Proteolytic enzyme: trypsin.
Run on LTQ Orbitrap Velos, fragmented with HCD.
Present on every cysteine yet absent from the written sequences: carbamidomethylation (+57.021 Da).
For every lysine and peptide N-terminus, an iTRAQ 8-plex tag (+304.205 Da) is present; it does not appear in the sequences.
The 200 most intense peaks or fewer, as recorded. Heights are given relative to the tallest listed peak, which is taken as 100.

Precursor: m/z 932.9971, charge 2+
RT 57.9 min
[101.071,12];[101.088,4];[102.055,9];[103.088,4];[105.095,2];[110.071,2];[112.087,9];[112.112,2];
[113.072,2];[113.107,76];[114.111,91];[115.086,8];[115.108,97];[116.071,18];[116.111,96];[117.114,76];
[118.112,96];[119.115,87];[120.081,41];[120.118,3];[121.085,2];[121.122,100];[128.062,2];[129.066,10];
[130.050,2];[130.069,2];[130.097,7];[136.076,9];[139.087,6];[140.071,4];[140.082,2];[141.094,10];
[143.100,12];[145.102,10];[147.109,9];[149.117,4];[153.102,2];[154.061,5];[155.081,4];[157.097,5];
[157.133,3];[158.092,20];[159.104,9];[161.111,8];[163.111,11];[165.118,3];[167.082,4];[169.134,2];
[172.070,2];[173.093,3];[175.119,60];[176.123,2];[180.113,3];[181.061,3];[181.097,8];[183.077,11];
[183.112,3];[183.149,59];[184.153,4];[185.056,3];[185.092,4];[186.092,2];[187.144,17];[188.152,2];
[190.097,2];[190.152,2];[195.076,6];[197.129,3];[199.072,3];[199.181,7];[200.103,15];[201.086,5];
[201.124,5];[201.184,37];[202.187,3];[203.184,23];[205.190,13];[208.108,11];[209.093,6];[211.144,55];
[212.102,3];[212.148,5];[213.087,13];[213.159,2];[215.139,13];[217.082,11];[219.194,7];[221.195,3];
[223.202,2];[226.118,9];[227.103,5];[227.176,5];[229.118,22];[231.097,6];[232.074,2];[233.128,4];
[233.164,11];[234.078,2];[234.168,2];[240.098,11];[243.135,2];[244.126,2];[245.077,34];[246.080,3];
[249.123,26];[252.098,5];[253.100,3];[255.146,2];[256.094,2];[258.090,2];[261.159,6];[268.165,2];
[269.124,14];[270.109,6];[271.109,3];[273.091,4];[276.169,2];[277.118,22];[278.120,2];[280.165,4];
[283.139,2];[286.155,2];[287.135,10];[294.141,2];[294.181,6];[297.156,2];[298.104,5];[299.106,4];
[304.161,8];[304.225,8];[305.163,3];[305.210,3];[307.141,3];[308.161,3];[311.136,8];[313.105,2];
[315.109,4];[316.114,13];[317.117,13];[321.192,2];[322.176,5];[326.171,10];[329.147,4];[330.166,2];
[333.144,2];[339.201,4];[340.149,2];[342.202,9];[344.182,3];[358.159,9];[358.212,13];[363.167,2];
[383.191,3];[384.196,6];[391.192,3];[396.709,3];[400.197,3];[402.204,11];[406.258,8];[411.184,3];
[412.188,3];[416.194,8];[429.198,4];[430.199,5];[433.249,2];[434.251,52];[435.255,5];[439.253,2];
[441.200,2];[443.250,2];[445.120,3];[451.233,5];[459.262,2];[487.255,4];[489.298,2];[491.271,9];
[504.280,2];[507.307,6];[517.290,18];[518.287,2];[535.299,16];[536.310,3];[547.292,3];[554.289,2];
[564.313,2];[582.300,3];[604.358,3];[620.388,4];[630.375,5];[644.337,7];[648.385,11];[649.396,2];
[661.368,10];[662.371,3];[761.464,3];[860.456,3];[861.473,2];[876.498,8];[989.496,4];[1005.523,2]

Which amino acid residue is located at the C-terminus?
R = arginine.

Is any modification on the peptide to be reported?
None to report.

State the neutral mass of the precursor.
1863.980 Da, the result of (m/z minus 1.00728) times 2.

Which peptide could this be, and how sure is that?
#1 ETLLDEAQPLFER [0.99]

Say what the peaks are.
tag reporter at 121.122, tag reporter at 115.108, tag reporter at 118.112, tag reporter at 116.111, tag reporter at 114.111, tag reporter at 119.115, tag reporter at 113.107, tag reporter at 117.114, y1 at 175.119, b1 at 434.251, y1-NH3 at 158.092, b2-H2O at 517.290, b2 at 535.299, DEA internal at 316.114, PLF internal at 358.212, imm Q at 101.071, b3 at 648.385, y2-NH3 at 287.135, y5 at 661.368, imm E at 102.055, LDE internal at 358.159, imm R-NH3 at 112.087, LLD internal at 342.202, y2 at 304.161, EAQ-H2O internal at 311.136, a1 at 406.258, b5 at 876.498, y5-NH3 at 644.337, a2 at 507.307, y3 at 451.233, DEA-H2O internal at 298.104, b1 M+1 at 435.255, b3-H2O at 630.375, PLFE internal at 487.255, EAQ internal at 329.147, QPL internal at 339.201, a3 at 620.388, LDEA internal at 429.198, y8 at 989.496, y7 at 860.456, tag reporter at 120.118, y4-NH3 at 547.292, cleaved tag at 305.210, y5 M+1 at 662.371, b4 at 761.464, y2 M+1 at 305.163, b2 M+1 at 536.310, TLLD internal at 443.250, y7 M+1 at 861.473, y1 M+1 at 176.123, b6 at 1005.523, LDE-H2O internal at 340.149, AQP internal at 297.156, b3 M+1 at 649.396, y4 at 564.313, y2-H2O at 286.155, b2-H2O M+1 at 518.287

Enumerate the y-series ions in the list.
y1, y2, y3, y4, y5, y7 and y8.